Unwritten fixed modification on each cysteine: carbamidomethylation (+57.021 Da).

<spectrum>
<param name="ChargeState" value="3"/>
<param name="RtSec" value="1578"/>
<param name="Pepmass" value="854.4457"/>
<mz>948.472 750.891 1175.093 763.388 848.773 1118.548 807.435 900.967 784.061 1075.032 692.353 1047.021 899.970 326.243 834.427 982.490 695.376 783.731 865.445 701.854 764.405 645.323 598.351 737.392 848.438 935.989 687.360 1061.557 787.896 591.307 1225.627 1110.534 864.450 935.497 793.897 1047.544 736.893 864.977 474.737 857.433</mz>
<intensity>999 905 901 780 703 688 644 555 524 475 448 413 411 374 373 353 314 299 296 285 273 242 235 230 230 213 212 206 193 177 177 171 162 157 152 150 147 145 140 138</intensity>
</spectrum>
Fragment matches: y5 (591.31), y6 (692.35), y7 (763.39), y8 (834.43), y9 (948.47), y9++ (474.74), y10 (1061.56), y16++ (865.45), y17++ (900.97), y18++ (982.49), y20++ (1075.03), y21++ (1118.55), y22++ (1175.09), y22+++ (783.73), b3 (326.24), b6 (598.35), b14++ (750.89), b15++ (807.44), b16++ (864.45), b17++ (899.97), b18++ (935.50), prec-H2O+++ (848.44), prec-NH3+++ (848.77), y22+++ isotope (784.06)
Candidate: IVLSGQYARPTDAQINAATSQTQK (0.99)
Mods: none | Matched intensity: 76% | Neutral mass: 2560.315 Da | Order not shown by the fragments: I1-V2, G5-Q6, R9-Q14, S20-K24

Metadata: Species sampled: Flavobacterium sp. F52. Recorded for this sample: strain: DSM2064 (UW101); material: whole cells; medium: minimal A medium with glucose. The enzyme used for digestion was trypsin. Instrument for these spectra: Orbitrap Fusion.